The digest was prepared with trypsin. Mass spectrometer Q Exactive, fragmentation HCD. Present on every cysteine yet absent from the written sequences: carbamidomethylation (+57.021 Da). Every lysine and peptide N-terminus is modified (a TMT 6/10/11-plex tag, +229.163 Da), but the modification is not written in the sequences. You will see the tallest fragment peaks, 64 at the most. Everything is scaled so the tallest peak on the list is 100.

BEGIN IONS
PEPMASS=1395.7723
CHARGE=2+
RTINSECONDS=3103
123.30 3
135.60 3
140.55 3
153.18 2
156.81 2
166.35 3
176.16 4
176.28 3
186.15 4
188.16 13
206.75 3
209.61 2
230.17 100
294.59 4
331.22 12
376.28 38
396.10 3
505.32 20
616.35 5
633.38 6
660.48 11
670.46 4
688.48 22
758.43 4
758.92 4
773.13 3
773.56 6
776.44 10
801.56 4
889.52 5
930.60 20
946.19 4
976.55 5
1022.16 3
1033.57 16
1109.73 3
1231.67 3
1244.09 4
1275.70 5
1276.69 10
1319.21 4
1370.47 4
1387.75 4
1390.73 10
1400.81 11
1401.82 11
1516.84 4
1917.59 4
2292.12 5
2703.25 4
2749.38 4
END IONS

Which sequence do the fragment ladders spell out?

Precursor m/z 1395.7723, charge 2+, neutral mass 2789.530 Da.

With water plus a proton (19.018) as the starting point, the y ladder from the C-terminus reads:
y1 376.28: +357.26 = K(+229.16)
y2 505.32: +129.04 = E
y3 633.38: +128.06 = Q
y4 776.44: +143.06 = E(+14.02)
y5 889.52: +113.08 = L/I
y6 976.55: +87.03 = S
y7 1033.57: +57.02 = G
y9 1275.70: +242.13 = possibly E + L/I (order not shown)
y10 1390.73: +115.03 = D
Taking the last y ion from MH+ leaves 1399.81 = an unresolved gap

b series (read from the N-terminus; start 1.007, a proton):
b1 331.22: +330.21 = T with the terminal +229.16
b2 688.48: +357.26 = K(+229.16)
b3 801.56: +113.08 = L/I
b4 930.60: +129.04 = E
b ion 1400.81: +470.21 = an unresolved gap

These steps get as far as TKLE[470.21]D[242.13]GSLE(+14.02)QEK, leaving the gaps open. Read L as L or I.

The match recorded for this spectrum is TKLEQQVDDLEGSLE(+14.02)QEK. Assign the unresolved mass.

Gap 470.21 -> QQVD (470.213)
Gap 242.13 -> LE (242.127)
Peptide mass: 2789.527 Da (calculated).

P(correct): 0.90
Annotation:
230.17	tag ion
331.22	b1
376.28	y1
505.32	y2
616.35	y3-NH3
633.38	y3
660.48	a2
670.46	b2-H2O
688.48	b2
758.43	b9^2
758.92	b9^2 isotope
773.56	a3
776.44	y4
801.56	b3
889.52	y5
930.60	b4
976.55	y6
1033.57	y7
1275.70	y9
1390.73	y10
1400.81	b8
1401.82	b8 isotope